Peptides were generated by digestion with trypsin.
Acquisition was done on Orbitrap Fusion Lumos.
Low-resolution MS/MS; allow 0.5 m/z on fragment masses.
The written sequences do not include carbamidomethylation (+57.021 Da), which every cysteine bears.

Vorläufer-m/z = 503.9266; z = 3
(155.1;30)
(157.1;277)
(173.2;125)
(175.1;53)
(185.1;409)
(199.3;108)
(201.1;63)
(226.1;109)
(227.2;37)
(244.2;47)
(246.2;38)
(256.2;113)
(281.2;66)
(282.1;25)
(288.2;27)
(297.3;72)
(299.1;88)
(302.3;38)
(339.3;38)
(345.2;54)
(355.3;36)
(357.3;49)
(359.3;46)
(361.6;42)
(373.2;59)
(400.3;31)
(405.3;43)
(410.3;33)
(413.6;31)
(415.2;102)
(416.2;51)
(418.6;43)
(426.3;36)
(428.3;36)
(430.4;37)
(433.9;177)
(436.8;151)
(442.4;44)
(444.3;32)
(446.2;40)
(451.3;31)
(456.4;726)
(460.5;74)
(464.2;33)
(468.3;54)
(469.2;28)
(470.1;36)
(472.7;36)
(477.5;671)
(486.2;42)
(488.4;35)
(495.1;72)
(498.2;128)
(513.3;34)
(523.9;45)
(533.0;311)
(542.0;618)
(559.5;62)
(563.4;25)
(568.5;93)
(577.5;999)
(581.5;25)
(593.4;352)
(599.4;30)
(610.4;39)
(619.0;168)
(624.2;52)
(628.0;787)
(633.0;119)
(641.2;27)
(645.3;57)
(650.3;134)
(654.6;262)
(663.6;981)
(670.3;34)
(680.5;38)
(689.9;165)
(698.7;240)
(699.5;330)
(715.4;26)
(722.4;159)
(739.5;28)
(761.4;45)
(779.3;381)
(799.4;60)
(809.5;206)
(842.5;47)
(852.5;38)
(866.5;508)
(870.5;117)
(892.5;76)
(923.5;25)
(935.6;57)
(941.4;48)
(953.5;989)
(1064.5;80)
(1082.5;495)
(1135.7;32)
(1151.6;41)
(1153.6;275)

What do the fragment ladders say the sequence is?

Precursor at m/z 503.9266 and 3+, hence neutral mass 1508.758 Da.

y ladder as read from the C-terminus, with water plus a proton (19.018) as the base:
y1 175.1: +156.1 = R
y2 246.2: +71.1 = A
y3 359.3: +113.1 = L/I
y4 456.4: +97.1 = P
y5 593.4: +137.0 = H
y6 722.4: +129.0 = E
y7 809.5: +87.1 = S
y8 866.5: +57.0 = G
y9 953.5: +87.0 = S
y10 1082.5: +129.0 = E
y11 1153.6: +71.1 = A
Gap between the last y ion and the whole peptide (MH+): 356.2 = a gap that this step does not resolve

b ladder, starting at 1.007 for a proton, read from the N-terminus:
b2 185.1: +184.1 = a gap, perhaps A + L/I, or P + S
b3 256.2: +71.1 = A
b4 357.3: +101.1 = T
b5 428.3: +71.0 = A
b ion 1151.6: +723.3 = a gap that this step does not resolve
The last b ion falls 340.2 short of MH+ minus water, which corresponds to a gap that this step does not resolve

These steps get as far as <184.1>ATAESGSEHPLAR, leaving the gaps open. Any L could be I.

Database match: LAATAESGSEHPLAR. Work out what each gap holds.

LA weighs 184.121, for the gap of 184.1.
Calculated mass 1508.758 Da; observed 1508.758 Da.

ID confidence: 0.99
Fragment matches: y11^2 = 577.5, y9 = 953.5, y13^2 = 663.6, y12^2 = 628.0, y4 = 456.4, y9^2 = 477.5, y10^2 = 542.0, y8 = 866.5, y10 = 1082.5, b2 = 185.1, y5 = 593.4, a2 or y1-18 = 157.1, y11 = 1153.6, y13-18^2 = 654.6, y14^2 = 698.7, y7 = 809.5, y8^2 = 433.9, y12-18^2 = 619.0, y14-18^2 = 689.9, y6 = 722.4, p-18^3 = 498.2, b13^2 = 633.0, b3 = 256.2, y11-18^2 = 568.5, y10-18 = 1064.5, y1 = 175.1, b4 = 357.3, y3 = 359.3, y7^2 = 405.3, b12 = 1151.6, b4-18 = 339.3, y2 = 246.2, b5 = 428.3, b5-18 = 410.3